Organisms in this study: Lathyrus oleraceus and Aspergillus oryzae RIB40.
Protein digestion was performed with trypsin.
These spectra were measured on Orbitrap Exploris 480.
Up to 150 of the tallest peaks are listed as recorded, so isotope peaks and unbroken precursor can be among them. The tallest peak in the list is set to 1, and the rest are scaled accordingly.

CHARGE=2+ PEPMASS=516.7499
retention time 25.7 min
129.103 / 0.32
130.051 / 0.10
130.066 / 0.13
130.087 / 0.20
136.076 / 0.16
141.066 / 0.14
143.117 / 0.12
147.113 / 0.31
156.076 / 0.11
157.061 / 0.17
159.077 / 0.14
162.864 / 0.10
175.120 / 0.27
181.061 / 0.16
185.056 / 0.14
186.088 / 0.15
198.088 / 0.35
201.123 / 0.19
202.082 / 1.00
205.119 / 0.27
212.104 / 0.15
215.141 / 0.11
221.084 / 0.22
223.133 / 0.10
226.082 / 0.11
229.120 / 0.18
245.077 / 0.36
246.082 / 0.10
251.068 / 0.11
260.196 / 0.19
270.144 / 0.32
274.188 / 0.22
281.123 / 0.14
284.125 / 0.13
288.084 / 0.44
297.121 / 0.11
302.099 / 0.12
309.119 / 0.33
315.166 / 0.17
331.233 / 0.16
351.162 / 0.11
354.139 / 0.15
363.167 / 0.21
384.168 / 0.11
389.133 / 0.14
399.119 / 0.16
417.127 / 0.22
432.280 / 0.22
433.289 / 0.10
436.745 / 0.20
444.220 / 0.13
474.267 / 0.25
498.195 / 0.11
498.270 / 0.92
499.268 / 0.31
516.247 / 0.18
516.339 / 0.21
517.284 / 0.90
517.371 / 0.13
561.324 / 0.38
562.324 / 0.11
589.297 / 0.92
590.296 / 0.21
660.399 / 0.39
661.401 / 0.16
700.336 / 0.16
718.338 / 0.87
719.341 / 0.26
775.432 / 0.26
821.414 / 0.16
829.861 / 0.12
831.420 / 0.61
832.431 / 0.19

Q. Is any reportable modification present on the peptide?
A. No reportable modification.

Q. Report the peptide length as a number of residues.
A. Length: 9 residues.

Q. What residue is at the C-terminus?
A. Arginine, i.e. R.

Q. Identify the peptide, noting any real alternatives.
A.
1. SNLEDAEVR (99%)

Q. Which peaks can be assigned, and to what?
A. 175.120 -> y(1), 274.188 -> y(2), 474.267 -> y(4), 589.297 -> y(5), 718.338 -> y(6), 831.420 -> y(7), 202.082 -> b(2), 315.166 -> b(3), 351.162 -> y(6)-NH3^2, 185.056 -> b(2)-NH3, 590.296 -> y(5)+i, 719.341 -> y(6)+i, 832.431 -> y(7)+i

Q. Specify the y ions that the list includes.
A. y1, y2, y4, y5, y6 and y7.

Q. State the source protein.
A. DNA, SC009 (AO090009000495, Q2UU20, Aspergillus oryzae), residues 225 to 233.